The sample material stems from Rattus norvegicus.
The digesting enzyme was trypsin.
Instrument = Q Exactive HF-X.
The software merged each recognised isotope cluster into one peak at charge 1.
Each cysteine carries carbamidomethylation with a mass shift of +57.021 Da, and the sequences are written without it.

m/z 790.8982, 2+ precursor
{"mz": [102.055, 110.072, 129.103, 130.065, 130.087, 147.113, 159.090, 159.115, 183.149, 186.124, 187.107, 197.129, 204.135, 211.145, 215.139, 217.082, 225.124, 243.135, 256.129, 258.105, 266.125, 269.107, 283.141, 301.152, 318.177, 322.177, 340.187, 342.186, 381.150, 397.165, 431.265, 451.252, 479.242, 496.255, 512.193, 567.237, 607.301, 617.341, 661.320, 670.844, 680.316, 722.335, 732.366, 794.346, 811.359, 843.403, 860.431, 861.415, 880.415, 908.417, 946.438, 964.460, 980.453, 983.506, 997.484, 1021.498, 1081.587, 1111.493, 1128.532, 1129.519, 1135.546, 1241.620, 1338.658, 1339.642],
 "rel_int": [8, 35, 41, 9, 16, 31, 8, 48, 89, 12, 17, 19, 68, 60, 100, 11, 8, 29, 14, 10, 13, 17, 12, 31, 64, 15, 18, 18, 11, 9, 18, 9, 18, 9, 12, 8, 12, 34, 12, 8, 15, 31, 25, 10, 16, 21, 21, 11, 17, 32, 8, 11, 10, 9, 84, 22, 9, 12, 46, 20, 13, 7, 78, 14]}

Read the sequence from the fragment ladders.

With a charge of 2+, the precursor at m/z 790.8982 amounts to 1579.782 Da as a neutral molecule.

For the y series, read from the C-terminus and start from water plus a proton (19.018):
y1 147.113: +128.095 = K
y2 204.135: +57.022 = G
y3 318.177: +114.042 = N
y4 431.265: +113.088 = L/I
y5 617.341: +186.076 = W
y6 732.366: +115.025 = D
y7 860.431: +128.065 = Q
y8 997.484: +137.053 = H
y9 1128.532: +131.048 = M
y10 1241.620: +113.088 = L/I
y11 1338.658: +97.038 = P
Step from the final y ion to the whole peptide (MH+): 242.13 = a gap consistent with E + L/I, or K + N

The b ladder begins at 1.007 (a proton) and is read from the N-terminus:
b2 243.135: +242.128 = a gap consistent with E + L/I, or K + N
b3 340.187: +97.052 = P
b ion 964.460: +624.273 = a stretch that the mass alone does not identify

These steps get as far as [242.128]PLMHQDWLNGK, leaving the gaps open. Leu and Ile weigh the same, so both are written L.

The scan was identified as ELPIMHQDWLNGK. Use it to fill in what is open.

242.128: EL, 242.127 by calculation
The whole peptide comes to 1579.782 Da, against 1579.782 measured.

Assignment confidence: 99%
Annotation: 147.113 (y1); 204.135 (y2); 318.177 (y3); 431.265 (y4); 617.341 (y5); 732.366 (y6); 860.431 (y7); 997.484 (y8); 1128.532 (y9); 1241.620 (y10); 1338.658 (y11); 243.135 (b2); 340.187 (b3); 964.460 (b8); 129.103 (y1-H2O); 130.087 (y1-NH3); 186.124 (y2-H2O); 187.107 (y2-NH3); 301.152 (y3-NH3); 843.403 (y7-NH3); 980.453 (y8-NH3); 1111.493 (y9-NH3); 661.320 (y11-NH3 2+); 225.124 (b2-H2O); 322.177 (b3-H2O); 946.438 (b8-H2O); 102.055 (a1); 215.139 (a2); 183.149 (internal LP-CO); 211.145 (internal LP); 266.125 (internal HQ); 269.107 (internal MH); 342.186 (internal PIM); 381.150 (internal HQD); 397.165 (internal MHQ); 479.242 (internal PIMH); 512.193 (internal MHQD); 607.301 (internal PIMHQ); 110.072 (immonium H); 159.090 (immonium W)